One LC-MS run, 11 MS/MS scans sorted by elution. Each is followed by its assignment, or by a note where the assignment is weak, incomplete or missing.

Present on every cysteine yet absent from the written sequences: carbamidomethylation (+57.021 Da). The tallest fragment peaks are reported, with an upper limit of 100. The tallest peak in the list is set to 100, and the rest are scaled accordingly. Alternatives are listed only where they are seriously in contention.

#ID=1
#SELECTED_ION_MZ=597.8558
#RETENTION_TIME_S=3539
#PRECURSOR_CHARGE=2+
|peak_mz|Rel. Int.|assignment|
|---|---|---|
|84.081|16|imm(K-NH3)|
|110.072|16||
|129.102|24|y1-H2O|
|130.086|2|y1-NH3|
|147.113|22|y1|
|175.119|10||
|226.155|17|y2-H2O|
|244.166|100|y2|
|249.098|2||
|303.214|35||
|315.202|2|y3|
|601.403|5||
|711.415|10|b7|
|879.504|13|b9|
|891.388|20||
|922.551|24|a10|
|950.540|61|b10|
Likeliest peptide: RLSPGISPAAPK isolated at M+1, 0.90
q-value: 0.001 | Observed mass: 1193.697 Da (M+1 peak)

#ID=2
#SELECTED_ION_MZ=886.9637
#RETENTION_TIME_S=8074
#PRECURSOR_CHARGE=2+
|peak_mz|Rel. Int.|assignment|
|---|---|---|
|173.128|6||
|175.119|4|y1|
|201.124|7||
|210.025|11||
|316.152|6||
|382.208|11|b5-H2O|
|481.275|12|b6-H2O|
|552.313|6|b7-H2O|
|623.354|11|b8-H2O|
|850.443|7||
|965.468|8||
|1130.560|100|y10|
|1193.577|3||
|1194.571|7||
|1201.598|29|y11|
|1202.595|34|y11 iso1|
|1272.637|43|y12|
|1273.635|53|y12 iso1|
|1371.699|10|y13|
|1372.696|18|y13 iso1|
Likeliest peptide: GAGTLVAAPSGQLALCER isolated at M+2, 0.90
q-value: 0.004 | Observed mass: 1771.913 Da (M+2 peak)

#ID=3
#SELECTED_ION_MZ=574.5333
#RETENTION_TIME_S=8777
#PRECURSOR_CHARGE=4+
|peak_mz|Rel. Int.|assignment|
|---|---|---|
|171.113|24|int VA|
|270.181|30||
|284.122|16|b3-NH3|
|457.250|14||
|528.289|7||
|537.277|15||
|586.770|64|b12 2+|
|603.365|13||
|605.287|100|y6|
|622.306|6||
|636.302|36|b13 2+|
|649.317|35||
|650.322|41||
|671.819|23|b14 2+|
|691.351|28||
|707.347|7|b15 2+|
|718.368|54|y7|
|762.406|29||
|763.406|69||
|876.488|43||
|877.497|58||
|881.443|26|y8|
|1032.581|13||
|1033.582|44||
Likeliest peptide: KGDKGMNASPEGVAAYLSENAGK isolated at M+1, 0.90
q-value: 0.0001 | Observed mass: 2294.104 Da (M+1 peak)

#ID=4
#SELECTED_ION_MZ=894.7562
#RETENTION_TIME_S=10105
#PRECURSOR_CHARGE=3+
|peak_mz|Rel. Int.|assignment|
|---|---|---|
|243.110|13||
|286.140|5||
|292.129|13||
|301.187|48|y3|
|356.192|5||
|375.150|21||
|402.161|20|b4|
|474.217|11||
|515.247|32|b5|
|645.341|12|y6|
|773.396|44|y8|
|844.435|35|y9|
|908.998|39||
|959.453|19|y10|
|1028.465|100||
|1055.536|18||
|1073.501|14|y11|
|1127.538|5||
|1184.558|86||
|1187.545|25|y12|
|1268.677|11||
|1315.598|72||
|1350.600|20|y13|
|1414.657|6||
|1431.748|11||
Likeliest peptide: TGDQLPDVTLYQYNNDAGACAIGPK isolated at M+1, 0.90
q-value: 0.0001 | Observed mass: 2681.247 Da (M+1 peak)

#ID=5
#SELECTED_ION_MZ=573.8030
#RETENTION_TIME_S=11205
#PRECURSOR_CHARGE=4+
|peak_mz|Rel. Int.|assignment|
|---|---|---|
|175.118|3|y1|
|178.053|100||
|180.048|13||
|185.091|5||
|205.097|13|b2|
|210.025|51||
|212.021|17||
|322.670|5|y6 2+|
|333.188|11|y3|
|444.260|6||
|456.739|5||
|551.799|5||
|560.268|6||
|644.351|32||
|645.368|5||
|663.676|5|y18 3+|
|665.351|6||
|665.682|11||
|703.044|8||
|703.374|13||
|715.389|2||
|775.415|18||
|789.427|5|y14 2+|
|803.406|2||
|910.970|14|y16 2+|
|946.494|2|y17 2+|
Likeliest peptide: FGVPAGWLDADRHILPVN[Deamidated]GTR, 0.85
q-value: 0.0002 | Observed mass: 2291.183 Da

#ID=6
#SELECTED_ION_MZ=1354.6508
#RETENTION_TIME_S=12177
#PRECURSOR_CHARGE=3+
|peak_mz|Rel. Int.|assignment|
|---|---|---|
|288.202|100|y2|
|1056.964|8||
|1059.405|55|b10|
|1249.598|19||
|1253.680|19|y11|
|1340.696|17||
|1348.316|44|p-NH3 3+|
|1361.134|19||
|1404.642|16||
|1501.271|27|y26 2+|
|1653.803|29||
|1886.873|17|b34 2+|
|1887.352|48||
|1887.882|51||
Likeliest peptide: AGADSCRPEDLPEQYGLHDGKYFLSPEQAQAILDLR isolated at M+2, 0.55; alternatively AGADSCRPEDLPEQ[Deamidated]YGLHDGKYFLSPEQAQAILDLR isolated at M+1, 0.05
A deamidated peptide is hard to tell from a heavier isotope of the unmodified one.
Observed mass: 4060.931 Da (M+2 peak)

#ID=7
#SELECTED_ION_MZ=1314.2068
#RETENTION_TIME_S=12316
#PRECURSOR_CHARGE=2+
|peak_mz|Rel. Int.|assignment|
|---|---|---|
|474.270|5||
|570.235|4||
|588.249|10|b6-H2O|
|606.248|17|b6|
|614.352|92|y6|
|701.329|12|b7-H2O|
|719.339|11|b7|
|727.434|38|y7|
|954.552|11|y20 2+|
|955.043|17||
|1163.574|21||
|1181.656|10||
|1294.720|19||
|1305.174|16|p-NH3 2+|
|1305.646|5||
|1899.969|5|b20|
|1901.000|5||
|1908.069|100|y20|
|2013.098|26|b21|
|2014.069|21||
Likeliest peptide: SATQSMIPSKTGAAEAVGLVLPELAGK isolated at M+1, 0.60
Observed mass: 2626.399 Da (M+1 peak)

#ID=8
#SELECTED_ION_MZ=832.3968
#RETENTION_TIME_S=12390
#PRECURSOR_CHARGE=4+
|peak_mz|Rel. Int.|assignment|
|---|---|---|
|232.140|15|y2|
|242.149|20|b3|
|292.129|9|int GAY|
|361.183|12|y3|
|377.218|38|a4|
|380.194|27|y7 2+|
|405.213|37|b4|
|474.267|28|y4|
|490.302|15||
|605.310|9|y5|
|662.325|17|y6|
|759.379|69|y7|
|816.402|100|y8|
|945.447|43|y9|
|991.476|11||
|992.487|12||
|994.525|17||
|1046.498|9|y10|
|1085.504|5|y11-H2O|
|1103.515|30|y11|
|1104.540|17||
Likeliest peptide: LGAYIGEGTTIMHEGFVNFNAGTEGPGMIEGR isolated at M+1, 0.85
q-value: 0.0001 | Observed mass: 3325.558 Da (M+1 peak)

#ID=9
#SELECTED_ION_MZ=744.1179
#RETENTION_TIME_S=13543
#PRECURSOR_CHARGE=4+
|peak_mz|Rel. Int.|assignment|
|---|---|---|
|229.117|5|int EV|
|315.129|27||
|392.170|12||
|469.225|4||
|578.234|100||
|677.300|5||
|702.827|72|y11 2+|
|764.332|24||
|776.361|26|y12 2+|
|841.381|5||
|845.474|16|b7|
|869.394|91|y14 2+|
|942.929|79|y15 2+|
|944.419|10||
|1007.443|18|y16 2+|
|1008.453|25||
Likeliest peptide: LFKEVLDLEFGEFPHMTFEEAMRR isolated at M+2, 0.90
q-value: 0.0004 | Observed mass: 2972.442 Da (M+2 peak)

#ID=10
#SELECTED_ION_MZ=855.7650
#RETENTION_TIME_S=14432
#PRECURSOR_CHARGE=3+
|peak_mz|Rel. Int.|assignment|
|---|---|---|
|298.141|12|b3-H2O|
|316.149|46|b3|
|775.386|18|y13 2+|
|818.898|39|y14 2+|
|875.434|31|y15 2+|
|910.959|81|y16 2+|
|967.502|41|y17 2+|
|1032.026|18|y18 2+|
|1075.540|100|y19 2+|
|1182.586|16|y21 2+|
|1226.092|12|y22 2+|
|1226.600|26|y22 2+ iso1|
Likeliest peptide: ISDVSEIALSGLEDIEGYDRLNR isolated at M+1, 0.90
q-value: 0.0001 | Observed mass: 2564.273 Da (M+1 peak)

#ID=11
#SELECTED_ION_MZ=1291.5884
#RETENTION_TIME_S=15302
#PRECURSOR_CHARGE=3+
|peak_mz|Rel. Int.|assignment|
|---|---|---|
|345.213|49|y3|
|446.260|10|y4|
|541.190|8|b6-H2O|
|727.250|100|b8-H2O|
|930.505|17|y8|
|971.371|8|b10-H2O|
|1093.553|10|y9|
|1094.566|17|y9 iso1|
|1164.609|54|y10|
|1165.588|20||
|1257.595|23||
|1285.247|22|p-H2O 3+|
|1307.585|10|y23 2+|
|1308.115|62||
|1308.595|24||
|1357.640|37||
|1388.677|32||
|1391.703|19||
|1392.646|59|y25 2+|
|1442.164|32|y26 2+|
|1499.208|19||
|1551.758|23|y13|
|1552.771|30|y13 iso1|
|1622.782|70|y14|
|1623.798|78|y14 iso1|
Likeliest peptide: Q[Deamidated]AGADDADMLVAVTNSDETNMVACQVAYSLFHTPTK isolated at M+1, 0.50; alternatively QAGADDADMLVAVTNSDETNMVACQVAYSLFHTPTK isolated at M+2, 0.35
A deamidated peptide is hard to tell from a heavier isotope of the unmodified one.
Observed mass: 3871.743 Da (M+1 peak)

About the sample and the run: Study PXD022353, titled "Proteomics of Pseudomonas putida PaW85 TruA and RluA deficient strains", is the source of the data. The analysed material came from Pseudomonas putida KT2440. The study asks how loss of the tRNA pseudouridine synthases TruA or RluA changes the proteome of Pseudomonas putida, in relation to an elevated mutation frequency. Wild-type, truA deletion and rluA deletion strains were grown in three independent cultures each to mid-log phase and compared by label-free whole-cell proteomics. Experimental condition: strain: PaW85 (KT2440 isogenic); material: whole cells; genotype: rluA deletion; medium: M9 glucose + casamino acids; time: mid-log phase. Digestion was done with trypsin. Instrument = LTQ Orbitrap XL.